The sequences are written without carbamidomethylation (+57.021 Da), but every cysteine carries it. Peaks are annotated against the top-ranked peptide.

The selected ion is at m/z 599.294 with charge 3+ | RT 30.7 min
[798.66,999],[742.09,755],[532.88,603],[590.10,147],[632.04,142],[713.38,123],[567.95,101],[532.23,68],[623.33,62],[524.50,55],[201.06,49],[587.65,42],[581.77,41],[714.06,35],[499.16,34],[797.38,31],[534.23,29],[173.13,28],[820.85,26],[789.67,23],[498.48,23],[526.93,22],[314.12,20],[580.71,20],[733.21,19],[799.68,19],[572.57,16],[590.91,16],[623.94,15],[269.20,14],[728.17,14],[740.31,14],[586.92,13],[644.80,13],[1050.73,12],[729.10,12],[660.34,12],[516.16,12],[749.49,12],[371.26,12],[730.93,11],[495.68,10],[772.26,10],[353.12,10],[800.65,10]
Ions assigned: y16(2+) at 798.66; y15(2+) at 742.09; y16(3+) at 532.88; y13(2+) at 632.04; y14(2+) at 713.38; y12(2+) at 567.95; y4 at 532.23; y11(2+) at 524.50; b2 at 201.06; b5 at 534.23; a2 at 173.13; b3 at 314.12
Possible peptides:
1) SLLGYQSGGGSAGEDHVR[+6.0201], 0.99
Molecular formula: C68[13C]6H116N24O28; Calculated monoisotopic mass: 1794.8592 Da; Intensity explained: 79%; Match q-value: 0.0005; Order not fixed by the main ion series: S1-L2, G8-E14, D15-R18

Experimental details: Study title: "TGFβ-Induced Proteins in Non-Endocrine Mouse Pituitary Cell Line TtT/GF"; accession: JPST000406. Origin (species): Mus musculus. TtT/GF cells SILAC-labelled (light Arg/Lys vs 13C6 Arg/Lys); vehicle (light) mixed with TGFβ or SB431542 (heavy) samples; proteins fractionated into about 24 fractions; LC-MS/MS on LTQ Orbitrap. Sample details: strain: TtT/GF; material: cultured cells; silac mix: vehicle (light) and TGFβ (heavy); fraction: fraction 9. The proteins had been digested by trypsin. Analysis was carried out on LTQ Orbitrap. The fragment scans are low resolution (about ±0.5 m/z).